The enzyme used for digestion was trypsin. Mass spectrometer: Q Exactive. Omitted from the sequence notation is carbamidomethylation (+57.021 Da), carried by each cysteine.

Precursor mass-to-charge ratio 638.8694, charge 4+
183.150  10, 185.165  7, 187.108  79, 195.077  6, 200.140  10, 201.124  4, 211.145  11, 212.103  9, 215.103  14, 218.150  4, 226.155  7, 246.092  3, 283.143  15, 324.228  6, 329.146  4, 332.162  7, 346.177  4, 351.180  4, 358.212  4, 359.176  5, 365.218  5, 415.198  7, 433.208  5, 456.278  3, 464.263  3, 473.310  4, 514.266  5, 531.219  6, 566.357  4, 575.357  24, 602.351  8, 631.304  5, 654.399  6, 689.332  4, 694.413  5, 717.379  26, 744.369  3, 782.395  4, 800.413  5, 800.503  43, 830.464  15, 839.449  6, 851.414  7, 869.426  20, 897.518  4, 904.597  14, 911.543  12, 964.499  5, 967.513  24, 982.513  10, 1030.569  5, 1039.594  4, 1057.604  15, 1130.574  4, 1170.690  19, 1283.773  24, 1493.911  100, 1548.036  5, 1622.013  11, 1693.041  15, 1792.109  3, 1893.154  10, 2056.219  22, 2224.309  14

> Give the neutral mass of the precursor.
Take the m/z, subtract 1.00728, multiply what remains by 4, and you get 2551.448 Da.

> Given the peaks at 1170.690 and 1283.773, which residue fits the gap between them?
A difference of 113.083 is observed; it matches leucine or isoleucine (L/I), residue mass 113.084.

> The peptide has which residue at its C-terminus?
K, that is, lysine.

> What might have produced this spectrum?
DVNPAYTVAKPIILKQPEPIFAK [confident]

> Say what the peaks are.
PI-CO internal (183.150); a2 (187.108); y2-H2O (200.140); y2-NH3 (201.124); PI internal (211.145); NP internal (212.103); b2 (215.103); y2 (218.150); KP internal (226.155); PII internal (324.228); b3 (329.146); PAY internal (332.162); PIF internal (358.212); y3 (365.218); PAYT internal (433.208); y5 (575.357); y9-H2O (1039.594); y9 (1057.604); y10 (1170.690); y11 (1283.773); y13 (1493.911); y14 (1622.013); y15 (1693.041); y16 (1792.109); y17 (1893.154); y18 (2056.219); y20 (2224.309)

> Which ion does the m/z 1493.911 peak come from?
The identity of the m/z 1493.911 peak is y13: the last 13 residues (PIILKQPEPIFAK), charge 1+.